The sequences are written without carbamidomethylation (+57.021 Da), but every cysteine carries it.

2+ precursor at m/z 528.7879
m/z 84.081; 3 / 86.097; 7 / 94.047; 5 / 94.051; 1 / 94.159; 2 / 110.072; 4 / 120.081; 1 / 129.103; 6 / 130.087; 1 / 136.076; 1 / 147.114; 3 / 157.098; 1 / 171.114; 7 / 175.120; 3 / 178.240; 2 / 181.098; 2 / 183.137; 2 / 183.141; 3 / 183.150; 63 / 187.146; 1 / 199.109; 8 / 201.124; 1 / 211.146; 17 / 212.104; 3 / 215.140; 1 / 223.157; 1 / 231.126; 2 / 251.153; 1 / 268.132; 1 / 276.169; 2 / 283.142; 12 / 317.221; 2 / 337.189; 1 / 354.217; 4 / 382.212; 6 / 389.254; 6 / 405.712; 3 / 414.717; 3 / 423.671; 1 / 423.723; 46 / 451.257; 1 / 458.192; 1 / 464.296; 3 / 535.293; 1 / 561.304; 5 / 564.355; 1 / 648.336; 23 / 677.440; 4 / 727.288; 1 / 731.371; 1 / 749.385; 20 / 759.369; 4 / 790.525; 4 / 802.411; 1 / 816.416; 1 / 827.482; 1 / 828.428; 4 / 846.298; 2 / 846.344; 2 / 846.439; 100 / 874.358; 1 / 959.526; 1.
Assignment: PIPTSGDLTR (high)
Calculated mass: 1055.5611 Da
Precursor mass error: +0.1 ppm
Intensity explained: 76%
Bonds covered: 8 of 9
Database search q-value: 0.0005
Source protein: Uracil-DNA glycosylase (ung, A0AAJ3RTI3)
Location: 103-112
Observed mass: 1055.561 Da
Fragment annotation: 846.439: y8, 183.150: a2, 423.723: y8(2+), 648.336: y6, 749.385: y7, 211.146: b2, 199.109: internal PT, 171.114: internal PT-CO, 86.097: imm L/I, 389.254: y3, 561.304: y5, 828.428: y8-H2O, 175.120: y1, 414.717: y8-H2O(2+), 276.169: y2, 181.098: internal PT-H2O, 959.526: y9, 731.371: y7-H2O, 458.192: internal PTSGD, 187.146: internal LT-CO, 215.140: internal LT, 535.293: b6-H2O

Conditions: Derived from Prevotella intermedia ATCC 25611 = DSM 20706. Recorded for this sample: strain: ATCC 25611. Protease for the digest: trypsin. Instrument and fragmentation method: Orbitrap Fusion Lumos, HCD.